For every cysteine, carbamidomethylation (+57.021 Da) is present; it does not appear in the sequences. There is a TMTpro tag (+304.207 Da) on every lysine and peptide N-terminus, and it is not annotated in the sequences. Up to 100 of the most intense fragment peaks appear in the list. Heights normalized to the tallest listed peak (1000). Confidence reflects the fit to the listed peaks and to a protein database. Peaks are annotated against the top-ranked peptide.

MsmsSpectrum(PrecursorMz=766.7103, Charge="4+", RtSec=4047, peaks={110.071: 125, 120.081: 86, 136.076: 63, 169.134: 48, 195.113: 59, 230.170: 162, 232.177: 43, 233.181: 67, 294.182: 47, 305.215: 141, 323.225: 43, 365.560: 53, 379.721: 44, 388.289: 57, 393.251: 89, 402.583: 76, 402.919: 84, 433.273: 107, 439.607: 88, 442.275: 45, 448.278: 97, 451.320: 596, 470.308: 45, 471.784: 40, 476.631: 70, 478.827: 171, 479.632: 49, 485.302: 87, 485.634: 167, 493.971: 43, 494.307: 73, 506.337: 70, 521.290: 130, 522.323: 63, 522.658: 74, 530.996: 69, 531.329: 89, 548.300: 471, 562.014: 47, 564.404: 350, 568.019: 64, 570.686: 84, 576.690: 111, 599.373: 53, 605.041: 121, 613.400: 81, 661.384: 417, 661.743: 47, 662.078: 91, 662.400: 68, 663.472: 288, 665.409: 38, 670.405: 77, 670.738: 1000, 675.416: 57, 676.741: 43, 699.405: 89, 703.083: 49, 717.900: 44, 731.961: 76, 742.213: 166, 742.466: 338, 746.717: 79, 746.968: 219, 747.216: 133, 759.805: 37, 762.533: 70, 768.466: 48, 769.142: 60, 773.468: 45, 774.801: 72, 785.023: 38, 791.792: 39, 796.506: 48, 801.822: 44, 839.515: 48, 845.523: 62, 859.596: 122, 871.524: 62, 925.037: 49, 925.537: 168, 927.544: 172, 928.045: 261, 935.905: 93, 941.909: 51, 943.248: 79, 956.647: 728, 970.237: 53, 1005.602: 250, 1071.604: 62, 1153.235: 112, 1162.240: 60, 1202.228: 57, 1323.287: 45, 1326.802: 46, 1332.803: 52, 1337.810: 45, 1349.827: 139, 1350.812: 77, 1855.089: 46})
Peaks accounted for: y1 +K 451.320; y2 +I 564.404; y3 +V 663.472; y4 +V 762.533; y5 +P 859.596; y6 +P 956.647; y6^2+ 478.827; y16^2+ 1202.228; y16^3+ 801.822; y17^3+ +L 839.515; b1 +Q 433.273; b2 +D 548.300; b3 +L 661.384; b5 +PL 871.524; b7 +AE 1071.604; b10^2+ +AVR 699.405; y6-NH3^2+ 470.308; y9-H3PO4^2+ 785.023; y16-H3PO4^2+ 1153.235; b6-NH3 925.537; b13-H3PO4^2+ 1005.602; prec-H3PO4^4+ 742.213; internal PPV 294.182; internal PPVV 393.251; internal PPVVI 506.337; tag ion 305.215; prec-H3PO4^4+ isotope 742.466
Interpretation: QDLPLAEAVRPKT[+79.9663]PPVVIK
Match confidence: 99%
Mods: phosphorylation on T13; Elemental formula: C119[13C]21H239N28[15N]6O38P; Share of listed intensity explained: 44%; Protein match: Synapse-associated protein 1 (SYAP1, Q96A49); Position in protein: 236-254; Precursor neutral mass: 3062.812 Da; Peptide ends: one end was not made by the enzyme

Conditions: The sample comes from Homo sapiens. The sample: strain: HEC-50B; material: cells; time: 12 days culture; extract: phosphopeptides (Fe-NTA enrichment); mixed conditions: wild type and MAPK14 knockout, 2D monolayer and 3D spheroid; fraction: 2. The enzyme used for digestion was trypsin. Which instrument and fragmentation? Orbitrap Exploris 480 and HCD.